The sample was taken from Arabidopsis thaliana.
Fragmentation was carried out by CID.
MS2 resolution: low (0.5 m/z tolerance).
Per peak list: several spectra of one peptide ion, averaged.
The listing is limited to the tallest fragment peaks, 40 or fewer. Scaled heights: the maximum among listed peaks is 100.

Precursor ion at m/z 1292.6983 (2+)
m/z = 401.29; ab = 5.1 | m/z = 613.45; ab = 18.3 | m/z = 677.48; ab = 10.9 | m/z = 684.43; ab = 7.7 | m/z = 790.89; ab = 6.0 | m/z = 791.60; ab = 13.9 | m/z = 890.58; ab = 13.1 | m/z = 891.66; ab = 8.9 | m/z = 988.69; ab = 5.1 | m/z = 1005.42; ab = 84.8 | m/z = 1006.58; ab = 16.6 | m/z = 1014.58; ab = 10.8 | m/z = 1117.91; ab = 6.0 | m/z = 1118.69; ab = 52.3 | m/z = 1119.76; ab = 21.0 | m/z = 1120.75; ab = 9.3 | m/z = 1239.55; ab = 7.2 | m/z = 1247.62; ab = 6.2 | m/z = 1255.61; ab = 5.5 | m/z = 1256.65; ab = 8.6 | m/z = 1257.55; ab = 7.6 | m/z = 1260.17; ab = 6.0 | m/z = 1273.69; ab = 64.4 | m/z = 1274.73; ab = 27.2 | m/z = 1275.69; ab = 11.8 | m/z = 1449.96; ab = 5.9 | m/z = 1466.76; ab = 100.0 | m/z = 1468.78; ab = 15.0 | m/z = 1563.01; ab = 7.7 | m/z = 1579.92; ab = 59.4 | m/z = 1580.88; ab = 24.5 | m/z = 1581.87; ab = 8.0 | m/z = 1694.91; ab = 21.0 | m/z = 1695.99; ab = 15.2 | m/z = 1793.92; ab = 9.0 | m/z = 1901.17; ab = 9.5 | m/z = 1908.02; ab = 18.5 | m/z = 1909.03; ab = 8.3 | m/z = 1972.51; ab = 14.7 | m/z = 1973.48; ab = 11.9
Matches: {"[iTRAQ8plex]-C[Carbamidomethyl]LVNVDIPLNQGC[Carbamidomethyl]LAPVEIR": "highly likely, 90%"}
PTMs: an iTRAQ 8-plex tag on the N-terminus, carbamidomethylation on C1 and carbamidomethylation on C13
Calculated monoisotopic mass: 2583.3820 Da
Share of listed intensity explained: 75%
Backbone bonds with an ion: 9 of 19
Order taken from the database: C1-V3, P8-L9, N10-Q11, G12-L14, P16-R20
Peak labels:
* 613.45 = y5
* 684.43 = y6
* 1014.58 = y9
* 1256.65 = y11
* 1466.76 = y13
* 1579.92 = y14
* 790.89 = y14^2+
* 1694.91 = y15
* 1793.92 = y16
* 1908.02 = y17
* 677.48 = b3
* 791.60 = b4
* 890.58 = b5
* 1005.42 = b6
* 1118.69 = b7
* 1901.17 = b14
* 1239.55 = y11-NH3
* 1449.96 = y13-NH3
* 1563.01 = y14-NH3
* 988.69 = b6-NH3
* 891.66 = b5 13C
* 1006.58 = b6 13C
* 1119.76 = b7 13C
* 1257.55 = y11 13C
* 1580.88 = y14 13C
* 1695.99 = y15 13C
* 1909.03 = y17 13C